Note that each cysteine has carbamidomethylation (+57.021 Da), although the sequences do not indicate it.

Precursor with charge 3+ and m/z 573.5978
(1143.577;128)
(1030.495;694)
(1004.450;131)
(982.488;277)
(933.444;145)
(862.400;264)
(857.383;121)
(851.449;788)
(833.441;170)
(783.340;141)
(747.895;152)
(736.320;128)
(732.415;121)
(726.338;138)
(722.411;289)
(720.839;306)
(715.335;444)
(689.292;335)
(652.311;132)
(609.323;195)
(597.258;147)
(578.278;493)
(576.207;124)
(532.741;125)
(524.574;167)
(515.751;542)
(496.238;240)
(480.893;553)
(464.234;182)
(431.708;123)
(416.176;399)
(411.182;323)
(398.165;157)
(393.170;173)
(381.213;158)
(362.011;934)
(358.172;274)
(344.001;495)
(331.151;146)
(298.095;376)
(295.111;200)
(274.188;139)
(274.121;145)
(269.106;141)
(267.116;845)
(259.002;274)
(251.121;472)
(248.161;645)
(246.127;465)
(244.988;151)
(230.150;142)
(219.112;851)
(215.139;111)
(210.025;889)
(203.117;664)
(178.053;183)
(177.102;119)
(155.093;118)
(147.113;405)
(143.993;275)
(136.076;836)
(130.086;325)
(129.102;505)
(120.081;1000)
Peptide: FMHCLPAFHNSETK, very high, 99%
Molecular formula: C76H111N21O21S2
Precursor error: +0.6 ppm
Explained intensity: 46%
Bonds covered: 12 of 13
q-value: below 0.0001
Protein: Ornithine carbamoyltransferase, catabolic (arcB, P08308)
Location: 271-284
Organism: Pseudomonas aeruginosa
Residues whose order the peaks leave open: S11-E12
Assignments: Imm-F (120.081) | y9 (1030.495) | y2 (248.161) | y12^3 (480.893) | y9^2 (515.751) | y1-H2O (129.102) | y5 (578.278) | a2 (251.121) | y6 (715.335) | y1 (147.113) | b3 (416.176) | b5 (689.292) | y1-NH3 (130.086) | int(HCL) (411.182) | y12^2 (720.839) | y6^2 (358.172) | y7 (862.400) | y4 (464.234) | y13^3 (524.574) | b3-H2O (398.165) | y8 (933.444) | y2-H2O (230.150) | y11^2 (652.311) | b8 (1004.450) | b12^2 (736.320) | y10 (1143.577) | b4 (576.207) | y7^2 (431.708) | b7 (857.383)

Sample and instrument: The material is from Pseudomonas aeruginosa PAO1. enzyme=trypsin. Spectra were acquired on Q Exactive.